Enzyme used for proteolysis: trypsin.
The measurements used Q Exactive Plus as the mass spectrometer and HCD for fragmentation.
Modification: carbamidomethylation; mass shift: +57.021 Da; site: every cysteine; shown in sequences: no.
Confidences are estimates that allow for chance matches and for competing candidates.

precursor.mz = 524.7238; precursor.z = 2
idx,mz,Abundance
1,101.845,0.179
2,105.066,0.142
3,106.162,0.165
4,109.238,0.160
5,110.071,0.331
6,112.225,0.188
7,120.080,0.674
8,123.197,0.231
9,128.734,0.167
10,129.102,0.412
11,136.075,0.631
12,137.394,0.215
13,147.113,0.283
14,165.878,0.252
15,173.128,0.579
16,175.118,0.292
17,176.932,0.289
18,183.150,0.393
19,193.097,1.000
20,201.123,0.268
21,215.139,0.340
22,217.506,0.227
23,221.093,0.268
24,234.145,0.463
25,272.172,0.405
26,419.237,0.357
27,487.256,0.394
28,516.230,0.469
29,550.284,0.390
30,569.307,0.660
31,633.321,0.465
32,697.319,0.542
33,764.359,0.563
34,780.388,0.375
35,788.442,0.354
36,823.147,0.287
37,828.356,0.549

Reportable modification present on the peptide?
Yes, the following: oxidation on M4.

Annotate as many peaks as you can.
175.118,y1+ +R
272.172,y2+ +P
419.237,y3+ +F
550.284,y4+ +M
697.319,y5+ +M[Oxidation]
828.356,y6+ +M
221.093,b2+ +GY
633.321,y5-CH4SO+
764.359,y6-CH4SO+
193.097,a2+
120.080,imm(F)
136.075,imm(Y)

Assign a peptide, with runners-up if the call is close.
GYMM[Oxidation]MFPR (fairly high); or GYMMM[Oxidation]FPR (very low)